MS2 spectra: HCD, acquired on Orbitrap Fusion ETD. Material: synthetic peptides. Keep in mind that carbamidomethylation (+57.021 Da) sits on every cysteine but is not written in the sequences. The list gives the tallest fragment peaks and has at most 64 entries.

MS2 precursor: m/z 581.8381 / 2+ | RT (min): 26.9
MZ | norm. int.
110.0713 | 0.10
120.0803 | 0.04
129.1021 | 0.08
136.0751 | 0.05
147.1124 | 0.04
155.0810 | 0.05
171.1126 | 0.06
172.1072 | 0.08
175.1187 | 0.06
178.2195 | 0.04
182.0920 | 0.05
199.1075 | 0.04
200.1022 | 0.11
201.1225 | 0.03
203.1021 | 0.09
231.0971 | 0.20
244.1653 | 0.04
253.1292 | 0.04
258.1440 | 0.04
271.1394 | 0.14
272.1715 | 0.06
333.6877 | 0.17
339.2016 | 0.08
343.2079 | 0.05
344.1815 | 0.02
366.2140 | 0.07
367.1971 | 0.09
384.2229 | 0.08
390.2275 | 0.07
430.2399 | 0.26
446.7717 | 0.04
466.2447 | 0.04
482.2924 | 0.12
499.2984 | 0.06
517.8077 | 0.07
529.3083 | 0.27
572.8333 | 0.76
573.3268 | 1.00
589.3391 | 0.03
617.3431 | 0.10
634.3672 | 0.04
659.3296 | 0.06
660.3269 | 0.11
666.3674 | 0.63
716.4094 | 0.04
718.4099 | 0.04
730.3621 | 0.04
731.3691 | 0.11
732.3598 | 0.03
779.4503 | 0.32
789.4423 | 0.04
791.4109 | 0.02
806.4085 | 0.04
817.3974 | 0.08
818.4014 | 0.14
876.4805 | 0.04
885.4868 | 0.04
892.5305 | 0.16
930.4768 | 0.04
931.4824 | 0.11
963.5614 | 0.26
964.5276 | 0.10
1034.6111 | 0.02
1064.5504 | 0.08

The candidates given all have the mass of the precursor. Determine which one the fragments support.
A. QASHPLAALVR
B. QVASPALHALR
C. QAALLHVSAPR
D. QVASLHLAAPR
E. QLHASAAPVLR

Option C: QAALLHVSAPR. Matched fragment ions of the b and y series: 6 for A, 3 for B, 18 for C, 6 for D and 3 for E.

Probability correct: 0.99
Labelled peaks: parent-NH3²⁺ 573.3268; parent-H2O²⁺ 572.8333; y6 666.3674; y7 779.4503; y5 529.3083; y4 430.2399; y6²⁺ 333.6877; y8 892.5305; b3 271.1394; y9²⁺ 482.2924; b2 200.1022; b6-NH3 617.3431; imm H 110.0713; b4-NH3 367.1971; a2 172.1072; b4 384.2229; b4-H2O 366.2140; y7²⁺ 390.2275; y10²⁺ 517.8077; y2 272.1715; y1 175.1187; b2-H2O 182.0920; y3 343.2079; b3-H2O 253.1292; y8²⁺ 446.7717; int(VSA) 258.1440; b6 634.3672; b7-NH3 716.4094; y10 1034.6111
Probable second peptide in the scan: TELSACGPLGR (2+, m/z 580.79): b2 231.0971; b3 344.1815; y5 499.2984; y6 659.3296; y7 730.3621; y8 817.3974; y9 930.4768